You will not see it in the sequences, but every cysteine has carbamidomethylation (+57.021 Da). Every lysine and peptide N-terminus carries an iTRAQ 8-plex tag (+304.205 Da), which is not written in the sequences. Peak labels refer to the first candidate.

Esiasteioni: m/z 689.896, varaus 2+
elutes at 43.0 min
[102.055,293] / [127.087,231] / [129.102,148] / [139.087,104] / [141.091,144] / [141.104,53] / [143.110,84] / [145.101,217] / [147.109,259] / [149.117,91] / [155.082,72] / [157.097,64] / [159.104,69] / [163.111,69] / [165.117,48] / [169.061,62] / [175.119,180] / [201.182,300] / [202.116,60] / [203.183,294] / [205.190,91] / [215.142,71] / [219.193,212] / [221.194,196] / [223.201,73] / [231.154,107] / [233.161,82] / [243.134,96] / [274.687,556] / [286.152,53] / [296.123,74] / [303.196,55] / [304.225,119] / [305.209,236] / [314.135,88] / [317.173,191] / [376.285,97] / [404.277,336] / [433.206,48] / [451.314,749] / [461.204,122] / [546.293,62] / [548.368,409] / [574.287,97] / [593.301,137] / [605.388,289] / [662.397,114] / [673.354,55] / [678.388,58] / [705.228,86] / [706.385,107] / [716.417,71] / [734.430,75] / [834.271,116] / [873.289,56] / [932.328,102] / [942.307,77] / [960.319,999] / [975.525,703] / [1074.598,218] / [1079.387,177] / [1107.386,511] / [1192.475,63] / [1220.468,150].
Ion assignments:
175.12: y1
662.40: y5
975.53: y8
404.28: b1
286.15: y2-NH3
376.29: a1
102.06: immonium E
Sequence: VPSEFLVQR, probability 90%
Intensity explained: 16%
Bonds covered: 3 of 8
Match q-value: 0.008
Residues whose order the peaks leave open: P2-E4, F5-Q8

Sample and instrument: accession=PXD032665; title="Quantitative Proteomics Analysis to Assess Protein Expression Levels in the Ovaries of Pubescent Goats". Source organism: Capra hircus. Experimental condition: strain: Anhui white goat; material: ovary; itraq mix: prepubertal and pubertal ovaries. Proteins were subjected to digestion with trypsin. Spectra were acquired on Q Exactive HF.